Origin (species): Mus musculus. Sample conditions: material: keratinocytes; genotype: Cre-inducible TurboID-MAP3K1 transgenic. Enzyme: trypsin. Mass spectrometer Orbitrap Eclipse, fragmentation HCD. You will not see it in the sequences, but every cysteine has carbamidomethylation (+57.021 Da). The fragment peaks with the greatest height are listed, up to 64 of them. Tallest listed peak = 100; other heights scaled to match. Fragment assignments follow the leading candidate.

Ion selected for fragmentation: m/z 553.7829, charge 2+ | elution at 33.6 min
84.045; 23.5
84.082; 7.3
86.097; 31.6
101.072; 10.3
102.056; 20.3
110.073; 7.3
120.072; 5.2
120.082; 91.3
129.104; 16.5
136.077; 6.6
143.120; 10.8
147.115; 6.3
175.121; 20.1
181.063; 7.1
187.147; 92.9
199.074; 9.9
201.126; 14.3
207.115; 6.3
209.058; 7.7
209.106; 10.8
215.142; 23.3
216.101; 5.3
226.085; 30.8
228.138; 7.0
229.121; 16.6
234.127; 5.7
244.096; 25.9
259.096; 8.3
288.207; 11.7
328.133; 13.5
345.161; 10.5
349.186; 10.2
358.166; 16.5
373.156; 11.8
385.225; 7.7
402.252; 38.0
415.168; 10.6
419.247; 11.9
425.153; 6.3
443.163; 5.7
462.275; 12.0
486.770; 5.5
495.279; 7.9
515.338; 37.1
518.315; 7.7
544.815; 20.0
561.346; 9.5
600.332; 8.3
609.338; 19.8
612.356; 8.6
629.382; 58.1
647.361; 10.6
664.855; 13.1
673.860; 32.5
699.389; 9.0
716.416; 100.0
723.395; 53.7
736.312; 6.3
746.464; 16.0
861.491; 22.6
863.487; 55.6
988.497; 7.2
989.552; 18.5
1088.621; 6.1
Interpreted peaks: 175.121: y1, 288.207: y2, 402.252: y3, 515.338: y4, 629.382: y5, 716.416: y6, 863.487: y7, 244.096: b2, 385.225: y3-NH3, 612.356: y5-NH3, 699.389: y6-NH3, 226.085: b2-H2O, 373.156: b3-H2O, 102.056: a1, 216.101: a2, 228.138: internal NI, 84.045: Imm-E-H2O, 86.097: Imm-L/I, 120.082: Imm-F
Possible sequences:
#1 ENFSNINLR (prob. 99%)
PTMs: none
Calculated mass: 1105.5516 Da
Protein match: Supervillin (Svil, Q8K4L3)
Position in protein: 1372-1380
Organism: Mus musculus
Order not shown by the fragments: E1-N2
Likely also present: TIVEEVQDGKVISSR [z=3] - 215.142: b2, 349.186: y3, 462.275: y4, 561.346: y5, 746.464: y7, 861.491: y8, 989.552: y9, 1088.621: y10